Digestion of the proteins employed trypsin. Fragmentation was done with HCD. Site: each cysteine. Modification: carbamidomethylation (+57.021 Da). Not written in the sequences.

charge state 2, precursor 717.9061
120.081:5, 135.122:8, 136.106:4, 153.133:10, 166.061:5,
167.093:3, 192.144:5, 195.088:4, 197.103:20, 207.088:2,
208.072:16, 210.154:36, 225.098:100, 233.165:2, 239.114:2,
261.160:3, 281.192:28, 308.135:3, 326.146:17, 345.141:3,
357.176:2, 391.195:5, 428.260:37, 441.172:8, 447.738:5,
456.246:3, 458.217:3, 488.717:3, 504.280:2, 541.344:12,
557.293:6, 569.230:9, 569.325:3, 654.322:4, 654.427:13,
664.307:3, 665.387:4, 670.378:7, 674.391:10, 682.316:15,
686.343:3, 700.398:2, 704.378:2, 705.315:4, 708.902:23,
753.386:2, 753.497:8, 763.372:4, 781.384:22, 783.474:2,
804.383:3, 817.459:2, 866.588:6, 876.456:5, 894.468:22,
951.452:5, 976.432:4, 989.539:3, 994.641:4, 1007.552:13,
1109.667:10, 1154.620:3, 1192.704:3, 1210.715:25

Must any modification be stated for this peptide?
Yes, a heavy SILAC label on K13.

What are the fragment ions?
153.133 y1 +K(+6.02); 210.154 y2 +G; 281.192 y3 +A; 428.260 y4 +F; 541.344 y5 +I; 654.427 y6 +L; 753.497 y7 +V; 866.588 y8 +L; 994.641 y9 +Q; 1109.667 y10 +D; 1210.715 y11 +T; 674.391 y12++ +H; 225.098 b2 +SH; 326.146 b3 +T; 441.172 b4 +D; 569.230 b5 +Q; 682.316 b6 +L; 781.384 b7 +V; 391.195 b7++; 894.468 b8 +L; 447.738 b8++; 1007.552 b9 +I; 504.280 b9++; 1154.620 b10 +F; 135.122 y1-H2O; 136.106 y1-NH3; 192.144 y2-H2O; 1192.704 y11-H2O; 665.387 y12-H2O++; 207.088 b2-H2O; 308.135 b3-H2O; 664.307 b6-H2O; 763.372 b7-H2O; 876.456 b8-H2O; 989.539 b9-H2O; 197.103 a2; 654.322 a6; 753.386 a7; 708.902 parent-H2O++; 233.165 internal IF-CO; 239.114 internal HT; 261.160 internal IF; 345.141 internal TDQ; 357.176 internal DQL; 456.246 internal DQLV; 458.217 internal TDQL; 120.081 imm(F)

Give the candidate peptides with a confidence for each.
SHTDQLVLIFAGK(+6.02) (99%)